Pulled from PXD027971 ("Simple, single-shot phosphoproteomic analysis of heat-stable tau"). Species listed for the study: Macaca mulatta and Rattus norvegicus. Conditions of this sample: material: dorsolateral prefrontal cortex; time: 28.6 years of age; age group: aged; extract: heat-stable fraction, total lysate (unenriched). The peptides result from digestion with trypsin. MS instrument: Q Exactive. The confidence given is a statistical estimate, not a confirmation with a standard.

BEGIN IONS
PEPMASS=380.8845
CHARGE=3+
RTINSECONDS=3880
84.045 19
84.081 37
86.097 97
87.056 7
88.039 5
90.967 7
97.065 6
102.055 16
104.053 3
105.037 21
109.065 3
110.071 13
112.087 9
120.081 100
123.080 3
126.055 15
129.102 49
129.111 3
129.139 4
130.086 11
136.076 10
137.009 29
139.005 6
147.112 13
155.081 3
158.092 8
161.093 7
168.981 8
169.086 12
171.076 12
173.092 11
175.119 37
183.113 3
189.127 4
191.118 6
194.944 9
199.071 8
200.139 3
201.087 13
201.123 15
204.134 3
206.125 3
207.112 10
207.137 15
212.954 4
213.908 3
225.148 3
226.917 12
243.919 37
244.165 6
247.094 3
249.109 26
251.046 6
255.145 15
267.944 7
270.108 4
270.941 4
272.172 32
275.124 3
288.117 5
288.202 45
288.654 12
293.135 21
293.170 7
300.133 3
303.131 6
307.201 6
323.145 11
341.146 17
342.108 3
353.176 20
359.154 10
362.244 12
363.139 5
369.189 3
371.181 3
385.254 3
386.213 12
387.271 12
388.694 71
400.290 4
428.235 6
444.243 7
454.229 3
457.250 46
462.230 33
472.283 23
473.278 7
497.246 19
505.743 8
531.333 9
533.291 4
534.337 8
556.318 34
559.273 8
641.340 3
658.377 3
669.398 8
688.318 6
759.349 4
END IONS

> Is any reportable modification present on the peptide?
The answer is no.

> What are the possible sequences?
AESAIIVANPR
Match probability: 0.99
Other candidates: none close

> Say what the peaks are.
E-18 immonium 84.045
L/I immonium 86.097
N immonium 87.056
E immonium 102.055
R-17 immonium 112.087
R immonium 129.111
y1-17 158.092
a2 173.092
y1 175.119
b2 201.087
y2-17 255.145
b3-18 270.108
y2 272.172
b3 288.117
b4-18 341.146
b4 359.154
y3-17 369.189
y3 386.213
b5-18 454.229
y4 457.250
y5 556.318
y6 669.398

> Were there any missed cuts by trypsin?
No.

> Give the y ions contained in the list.
y1, y2, y3, y4, y5 and y6.